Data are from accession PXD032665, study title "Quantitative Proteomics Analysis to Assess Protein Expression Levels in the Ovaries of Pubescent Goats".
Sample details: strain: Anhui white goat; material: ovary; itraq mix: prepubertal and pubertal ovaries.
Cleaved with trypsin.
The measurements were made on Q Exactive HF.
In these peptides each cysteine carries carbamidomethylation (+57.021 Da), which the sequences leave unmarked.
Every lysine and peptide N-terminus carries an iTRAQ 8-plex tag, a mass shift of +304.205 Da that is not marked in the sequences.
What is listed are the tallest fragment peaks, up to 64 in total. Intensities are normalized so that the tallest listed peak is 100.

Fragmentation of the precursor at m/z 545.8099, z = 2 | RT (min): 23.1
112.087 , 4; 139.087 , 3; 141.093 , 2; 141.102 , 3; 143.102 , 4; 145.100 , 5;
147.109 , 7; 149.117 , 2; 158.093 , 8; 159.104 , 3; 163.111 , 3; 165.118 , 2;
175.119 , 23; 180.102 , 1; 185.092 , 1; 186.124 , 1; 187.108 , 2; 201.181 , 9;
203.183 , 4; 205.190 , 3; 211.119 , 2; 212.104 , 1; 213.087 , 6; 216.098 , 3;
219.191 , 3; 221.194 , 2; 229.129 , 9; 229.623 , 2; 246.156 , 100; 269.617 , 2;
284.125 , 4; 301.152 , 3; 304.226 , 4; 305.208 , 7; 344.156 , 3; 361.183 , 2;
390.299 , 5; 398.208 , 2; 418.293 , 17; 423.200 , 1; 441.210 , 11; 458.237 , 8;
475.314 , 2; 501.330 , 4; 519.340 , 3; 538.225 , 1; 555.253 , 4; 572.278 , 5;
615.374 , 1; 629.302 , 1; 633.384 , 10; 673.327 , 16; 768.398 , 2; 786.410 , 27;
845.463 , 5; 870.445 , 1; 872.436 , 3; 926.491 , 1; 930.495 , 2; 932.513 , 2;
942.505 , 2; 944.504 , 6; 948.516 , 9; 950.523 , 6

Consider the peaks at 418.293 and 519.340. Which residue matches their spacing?
Here the gap is 101.047, a match for threonine (T) with its residue mass of 101.048.

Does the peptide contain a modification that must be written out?
Yes. What should be reported: deamidation on N5.

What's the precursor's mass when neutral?
In daltons, 1089.605, from (m/z − 1.00728) × 2.

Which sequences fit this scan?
{"ITNPN(+0.98)AR": "99%"}

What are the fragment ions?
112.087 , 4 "immonium R-NH3"; 139.087 , 3 "?"; 141.093 , 2 "?"; 141.102 , 3 "?"; 143.102 , 4 "?"; 145.100 , 5 "?";
147.109 , 7 "?"; 149.117 , 2 "?"; 158.093 , 8 "y1-NH3"; 159.104 , 3 "?"; 163.111 , 3 "?"; 165.118 , 2 "?";
175.119 , 23 "y1"; 180.102 , 1 "?"; 185.092 , 1 "int(PN(+0.98)-CO)"; 186.124 , 1 "?"; 187.108 , 2 "?"; 201.181 , 9 "?";
203.183 , 4 "?"; 205.190 , 3 "?"; 211.119 , 2 "?"; 212.104 , 1 "int(NP)"; 213.087 , 6 "int(PN(+0.98))"; 216.098 , 3 "int(TN)";
219.191 , 3 "?"; 221.194 , 2 "?"; 229.129 , 9 "y2-NH3"; 229.623 , 2 "y4++"; 246.156 , 100 "y2"; 269.617 , 2 "?";
284.125 , 4 "int(PN(+0.98)A)"; 301.152 , 3 "?"; 304.226 , 4 "?"; 305.208 , 7 "?"; 344.156 , 3 "y3-NH3"; 361.183 , 2 "y3";
390.299 , 5 "a1"; 398.208 , 2 "?"; 418.293 , 17 "b1"; 423.200 , 1 "?"; 441.210 , 11 "y4-NH3"; 458.237 , 8 "y4";
475.314 , 2 "?"; 501.330 , 4 "b2-H2O"; 519.340 , 3 "b2"; 538.225 , 1 "?"; 555.253 , 4 "y5-NH3"; 572.278 , 5 "y5";
615.374 , 1 "b3-H2O"; 629.302 , 1 "?"; 633.384 , 10 "b3"; 673.327 , 16 "y6"; 768.398 , 2 "?"; 786.410 , 27 "?";
845.463 , 5 "b5"; 870.445 , 1 "?"; 872.436 , 3 "?"; 926.491 , 1 "?"; 930.495 , 2 "?"; 932.513 , 2 "?";
942.505 , 2 "?"; 944.504 , 6 "?"; 948.516 , 9 "?"; 950.523 , 6 "?"